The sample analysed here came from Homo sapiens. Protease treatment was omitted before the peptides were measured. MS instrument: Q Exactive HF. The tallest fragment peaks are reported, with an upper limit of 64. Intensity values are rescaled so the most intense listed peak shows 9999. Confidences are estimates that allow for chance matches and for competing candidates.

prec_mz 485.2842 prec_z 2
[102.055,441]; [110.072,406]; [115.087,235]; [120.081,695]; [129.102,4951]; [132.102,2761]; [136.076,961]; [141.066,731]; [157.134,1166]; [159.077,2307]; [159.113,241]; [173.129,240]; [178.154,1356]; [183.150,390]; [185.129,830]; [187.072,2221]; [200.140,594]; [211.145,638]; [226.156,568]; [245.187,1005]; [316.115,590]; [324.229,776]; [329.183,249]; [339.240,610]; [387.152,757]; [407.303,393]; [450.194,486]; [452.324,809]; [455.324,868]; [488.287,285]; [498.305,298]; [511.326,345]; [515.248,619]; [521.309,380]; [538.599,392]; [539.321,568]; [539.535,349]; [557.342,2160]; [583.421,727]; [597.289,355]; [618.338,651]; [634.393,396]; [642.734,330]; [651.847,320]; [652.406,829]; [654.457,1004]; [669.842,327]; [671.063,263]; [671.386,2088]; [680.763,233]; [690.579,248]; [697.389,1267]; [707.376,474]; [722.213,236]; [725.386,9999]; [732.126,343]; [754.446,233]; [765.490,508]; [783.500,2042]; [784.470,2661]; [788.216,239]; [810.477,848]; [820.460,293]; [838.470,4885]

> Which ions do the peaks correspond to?
102.055 → imm E
132.102 → y1+
159.077 → a2+
183.150 → int PI-CO
187.072 → b2+
200.140 → int AK
211.145 → int PI
226.156 → int KP
245.187 → y2+
316.115 → b3+
324.229 → int PII
329.183 → int EAK
339.240 → int KPI
387.152 → b4+
452.324 → int KPII
455.324 → y4+
515.248 → b5+
583.421 → y5+
654.457 → y6+
697.389 → a7+
707.376 → b7-H2O+
725.386 → b7+
765.490 → y7-H2O+
783.500 → y7+
810.477 → a8+
820.460 → b8-H2O+
838.470 → b8+

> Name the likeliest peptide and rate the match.
#1 GEEAKPIIL (confidence 0.99)

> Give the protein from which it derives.
Adhesion G-protein coupled receptor V1 (ADGRV1, Q8WXG9), residues 1181 to 1189.